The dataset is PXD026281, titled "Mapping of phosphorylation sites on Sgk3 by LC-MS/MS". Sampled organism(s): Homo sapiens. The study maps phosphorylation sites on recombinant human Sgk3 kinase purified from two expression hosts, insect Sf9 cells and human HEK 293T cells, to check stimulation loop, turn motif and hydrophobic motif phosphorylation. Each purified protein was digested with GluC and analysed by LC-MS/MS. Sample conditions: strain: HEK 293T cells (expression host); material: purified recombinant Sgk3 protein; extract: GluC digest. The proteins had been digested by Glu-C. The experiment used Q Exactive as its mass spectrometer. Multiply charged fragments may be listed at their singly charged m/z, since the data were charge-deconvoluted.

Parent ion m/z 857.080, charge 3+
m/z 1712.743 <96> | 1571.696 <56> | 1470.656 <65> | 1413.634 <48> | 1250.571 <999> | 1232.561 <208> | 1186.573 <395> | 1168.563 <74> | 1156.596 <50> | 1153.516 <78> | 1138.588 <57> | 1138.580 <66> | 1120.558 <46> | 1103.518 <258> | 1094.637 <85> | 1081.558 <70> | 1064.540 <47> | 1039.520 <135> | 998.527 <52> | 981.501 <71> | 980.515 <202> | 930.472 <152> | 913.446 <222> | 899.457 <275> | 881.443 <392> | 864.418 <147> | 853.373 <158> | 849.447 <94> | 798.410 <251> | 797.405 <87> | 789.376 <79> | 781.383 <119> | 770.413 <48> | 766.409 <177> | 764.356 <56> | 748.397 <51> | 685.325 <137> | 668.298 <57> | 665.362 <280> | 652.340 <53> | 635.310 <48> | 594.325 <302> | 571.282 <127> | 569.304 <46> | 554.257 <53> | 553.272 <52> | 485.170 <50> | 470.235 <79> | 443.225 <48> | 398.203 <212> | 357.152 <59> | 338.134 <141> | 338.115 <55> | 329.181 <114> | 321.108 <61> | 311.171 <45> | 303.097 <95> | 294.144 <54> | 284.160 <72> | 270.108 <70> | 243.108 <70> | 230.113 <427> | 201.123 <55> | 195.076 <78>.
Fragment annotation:
| m/z | ion |
|---|---|
| 1250.571 | y11 |
| 230.113 | b2 |
| 1186.573 | y11-CH4SO |
| 881.443 | b8-H2O |
| 594.325 | internal PGDKPV |
| 899.457 | b8 |
| 798.410 | b7 |
| 398.203 | internal PGDK |
| 1232.561 | y11-H2O |
| 980.515 | b9-H2O |
| 853.373 | y7 |
| 338.134 | y2 |
| 685.325 | b6 |
| 571.282 | b5 |
| 781.383 | b7-NH3 |
| 329.181 | b3 |
| 789.376 | y7-CH4SO |
| 470.235 | internal QVNQ |
| 1153.516 | y10 |
| 981.501 | b9-NH3 |
| 270.108 | internal PGD |
| 243.108 | internal NQ |
| 1081.558 | b10-H2O |
| 1470.656 | y13 |
| 357.152 | internal NQN |
| 668.298 | b6-NH3 |
| 1138.588 | b11-H2O |
| 1571.696 | y14 |
| 201.123 | internal TV |
| 338.115 | internal M(ox)W(kyn) |
| 554.257 | b5-NH3 |
| 998.527 | b9 |
| 553.272 | b5-H2O |
| 485.170 | y3 |
| 1156.596 | b11 |
| 770.413 | a7 |
| 443.225 | b4 |
| 1413.634 | y12 |
| 311.171 | b3-H2O |
Best hit: TQVNQNITVTGYPGDKPVATM(ox)W(kyn)E, probability 85%; else something unlisted, probability 15%
Intensity explained: 69%; Bonds covered: 15 of 22; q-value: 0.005; Protein's organism: Staphylococcus aureus; Observed mass: 2568.218 Da; Order not fixed by the main ion series: T1-Q2, G14-K16, P17-T20, W22-E23